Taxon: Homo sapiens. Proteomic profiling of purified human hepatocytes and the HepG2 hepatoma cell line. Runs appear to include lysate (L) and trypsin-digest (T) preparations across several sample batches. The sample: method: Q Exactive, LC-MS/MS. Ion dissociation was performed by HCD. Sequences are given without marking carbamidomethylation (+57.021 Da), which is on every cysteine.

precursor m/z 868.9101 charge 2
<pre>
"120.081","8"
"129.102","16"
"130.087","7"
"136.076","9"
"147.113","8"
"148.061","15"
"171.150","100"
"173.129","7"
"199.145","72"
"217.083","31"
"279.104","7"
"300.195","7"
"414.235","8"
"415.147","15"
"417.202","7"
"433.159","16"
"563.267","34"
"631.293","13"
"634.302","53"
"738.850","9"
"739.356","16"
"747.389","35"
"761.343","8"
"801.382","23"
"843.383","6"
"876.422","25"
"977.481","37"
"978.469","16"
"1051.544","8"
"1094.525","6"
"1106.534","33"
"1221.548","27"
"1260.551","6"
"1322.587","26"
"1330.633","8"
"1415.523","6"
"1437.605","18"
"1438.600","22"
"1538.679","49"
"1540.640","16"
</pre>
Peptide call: VVTDTDETELARQME 99%
Modifications: none | Chemical formula: C70H117N19O30S | Share of listed intensity explained: 77% | Protein match: Eukaryotic translation initiation factor 2 subunit 1 (EIF2S1, P05198) | Location: 277-291 | Taxon: Homo sapiens
Fragment ions: y1+ at 148.061, a2+ at 171.150, b2+ at 199.145, TD internal at 217.083, y2+ at 279.104, b3+ at 300.195, VTDT internal at 417.202, TDTD internal at 433.159, y4+ at 563.267, b6+ at 631.293, y5+ at 634.302, y6+ at 747.389, b8-H2O+ at 843.383, y7+ at 876.422, y8+ at 977.481, y9+ at 1106.534, y10+ at 1221.548, y11+ at 1322.587, b12+ at 1330.633, y12+ at 1437.605, y12+ isotope at 1438.600, y13+ at 1538.679